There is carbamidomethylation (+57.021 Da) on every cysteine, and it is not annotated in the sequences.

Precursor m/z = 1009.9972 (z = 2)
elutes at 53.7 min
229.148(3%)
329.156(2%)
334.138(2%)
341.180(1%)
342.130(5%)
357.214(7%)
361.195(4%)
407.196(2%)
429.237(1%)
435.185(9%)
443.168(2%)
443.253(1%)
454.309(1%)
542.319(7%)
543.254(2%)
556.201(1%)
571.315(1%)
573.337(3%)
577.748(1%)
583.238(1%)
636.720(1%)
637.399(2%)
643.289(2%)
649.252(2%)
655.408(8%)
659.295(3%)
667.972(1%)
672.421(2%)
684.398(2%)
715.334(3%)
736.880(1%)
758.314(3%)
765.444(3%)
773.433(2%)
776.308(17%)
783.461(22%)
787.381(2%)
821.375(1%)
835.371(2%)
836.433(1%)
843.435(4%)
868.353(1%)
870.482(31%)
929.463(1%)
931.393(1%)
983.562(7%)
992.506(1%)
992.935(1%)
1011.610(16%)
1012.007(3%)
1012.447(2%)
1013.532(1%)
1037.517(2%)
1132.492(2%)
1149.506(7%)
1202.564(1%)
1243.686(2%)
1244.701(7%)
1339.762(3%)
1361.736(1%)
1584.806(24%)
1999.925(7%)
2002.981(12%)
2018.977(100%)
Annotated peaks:
  361.195 y2 +WR
  773.433 y6
  870.482 y7 +P
  983.562 y8 +L
  1243.686 y10 +PY
  1584.806 y13 +PED
  843.435 y14(2+) +T
  334.138 b3 +AFD
  435.185 b4 +T
  776.308 b7 +PED
  1149.506 b10 +PYL
  2018.977 precursor
  342.130 int. PED
Suggested sequence: AFDTPEDPYLPAEVLWR [probable, 90%]
Elemental formula: C95H135N21O28
Precursor error: +0.6 ppm
Bond coverage: 7 of 16
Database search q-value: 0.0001
Protein's organism: Flavobacterium johnsoniae
Order not shown by the fragments: A1-D3, P5-D7, P8-Y9, A12-L15, W16-R17

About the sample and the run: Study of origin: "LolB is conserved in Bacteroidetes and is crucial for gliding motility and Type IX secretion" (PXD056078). This sample is of Flavobacterium johnsoniae origin. Protease used: trypsin. The data come from timsTOF Pro.